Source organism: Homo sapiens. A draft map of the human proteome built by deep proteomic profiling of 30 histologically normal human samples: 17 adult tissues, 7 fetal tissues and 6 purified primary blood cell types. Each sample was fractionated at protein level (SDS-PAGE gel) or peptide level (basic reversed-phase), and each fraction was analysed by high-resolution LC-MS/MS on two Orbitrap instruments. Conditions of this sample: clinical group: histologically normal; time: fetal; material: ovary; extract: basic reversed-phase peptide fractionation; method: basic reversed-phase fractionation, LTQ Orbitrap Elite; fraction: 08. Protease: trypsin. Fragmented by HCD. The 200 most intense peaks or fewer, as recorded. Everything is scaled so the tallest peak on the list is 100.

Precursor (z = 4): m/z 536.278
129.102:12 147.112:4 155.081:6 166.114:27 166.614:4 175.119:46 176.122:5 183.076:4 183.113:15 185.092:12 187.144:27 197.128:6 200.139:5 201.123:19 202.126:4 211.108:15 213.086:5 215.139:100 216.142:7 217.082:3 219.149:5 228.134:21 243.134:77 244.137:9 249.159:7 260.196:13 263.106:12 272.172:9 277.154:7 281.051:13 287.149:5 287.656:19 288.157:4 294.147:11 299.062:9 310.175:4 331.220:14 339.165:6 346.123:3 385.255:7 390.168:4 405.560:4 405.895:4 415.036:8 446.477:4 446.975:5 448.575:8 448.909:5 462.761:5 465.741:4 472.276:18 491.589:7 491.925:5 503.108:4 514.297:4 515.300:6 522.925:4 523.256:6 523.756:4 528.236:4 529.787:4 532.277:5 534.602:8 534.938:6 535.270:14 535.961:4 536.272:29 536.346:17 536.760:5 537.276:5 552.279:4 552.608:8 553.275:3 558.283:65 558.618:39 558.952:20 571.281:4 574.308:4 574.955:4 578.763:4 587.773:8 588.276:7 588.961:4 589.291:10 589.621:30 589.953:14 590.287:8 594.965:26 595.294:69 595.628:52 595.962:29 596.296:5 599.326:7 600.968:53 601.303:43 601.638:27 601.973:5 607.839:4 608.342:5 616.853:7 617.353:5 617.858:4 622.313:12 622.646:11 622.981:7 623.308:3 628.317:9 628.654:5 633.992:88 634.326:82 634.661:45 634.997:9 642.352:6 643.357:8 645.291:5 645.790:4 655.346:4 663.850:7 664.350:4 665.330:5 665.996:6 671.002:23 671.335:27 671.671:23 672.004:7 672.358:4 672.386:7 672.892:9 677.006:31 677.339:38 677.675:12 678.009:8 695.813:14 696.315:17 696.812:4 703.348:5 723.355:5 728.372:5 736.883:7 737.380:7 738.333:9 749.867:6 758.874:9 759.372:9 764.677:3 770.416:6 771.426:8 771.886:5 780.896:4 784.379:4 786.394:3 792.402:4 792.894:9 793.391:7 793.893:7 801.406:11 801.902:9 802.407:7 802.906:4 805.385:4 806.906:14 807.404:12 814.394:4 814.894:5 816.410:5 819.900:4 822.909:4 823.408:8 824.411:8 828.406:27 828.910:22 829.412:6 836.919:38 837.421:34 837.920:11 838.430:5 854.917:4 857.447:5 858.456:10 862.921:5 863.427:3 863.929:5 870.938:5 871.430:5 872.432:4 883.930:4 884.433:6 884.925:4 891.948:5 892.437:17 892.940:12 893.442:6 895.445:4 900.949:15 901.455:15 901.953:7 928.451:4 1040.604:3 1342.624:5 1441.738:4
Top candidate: LEVQAEEERKQVENERR (very strong, 99%)
Calculated mass: 2141.0825 Da
Explained intensity: 53%
Cleavages seen: 14 of 16
Species: Homo sapiens
Precursor neutral mass: 2141.083 Da
Order not fixed by the main ion series: Q11-V12, N14-E15
Fragment matches:
  175.119 y1
  331.220 y2
  166.114 y2^2+
  574.308 y4
  287.656 y4^2+
  703.348 y5
  465.741 y7^2+
  529.787 y8^2+
  607.839 y9^2+
  405.560 y9^3+
  672.358 y10^2+
  448.575 y10^3+
  736.883 y11^2+
  491.589 y11^3+
  801.406 y12^2+
  534.602 y12^3+
  836.919 y13^2+
  558.283 y13^3+
  900.949 y14^2+
  600.968 y14^3+
  633.992 y15^3+
  677.006 y16^3+
  243.134 b2
  599.326 y9-NH3^2+
  663.850 y10-NH3^2+
  728.372 y11-NH3^2+
  792.402 y12-H2O^2+
  792.894 y12-NH3^2+
  828.406 y13-NH3^2+
  891.948 y14-H2O^2+
  892.437 y14-NH3^2+
  215.139 a2
  200.139 internal VQ-CO
  228.134 internal VQ
  166.614 y2^2+ M+1
  176.122 y1 M+1
  216.142 a2 M+1
  244.137 b2 M+1
  288.157 y4^2+ M+1
  405.895 y9^3+ M+1
  448.909 y10^3+ M+1
  491.925 y11^3+ M+1
  534.938 y12^3+ M+1
  558.618 y13^3+ M+1
  558.952 y13^3+ M+2
  601.303 y14^3+ M+1
  601.638 y14^3+ M+2
  601.973 y14^3+ M+3
  608.342 y9^2+ M+1
  634.326 y15^3+ M+1
  634.661 y15^3+ M+2
  634.997 y15^3+ M+3
  664.350 y10-NH3^2+ M+1
  677.339 y16^3+ M+1
  677.675 y16^3+ M+2
  678.009 y16^3+ M+3
  737.380 y11^2+ M+1
  793.391 y12-NH3^2+ M+1
  793.893 y12-NH3^2+ M+2
  801.902 y12^2+ M+1
  802.407 y12^2+ M+2
  802.906 y12^2+ M+3
  828.910 y13-NH3^2+ M+1
  829.412 y13-NH3^2+ M+2
  837.421 y13^2+ M+1
  837.920 y13^2+ M+2
  892.940 y14-NH3^2+ M+1
  893.442 y14-NH3^2+ M+2
  901.455 y14^2+ M+1
  901.953 y14^2+ M+2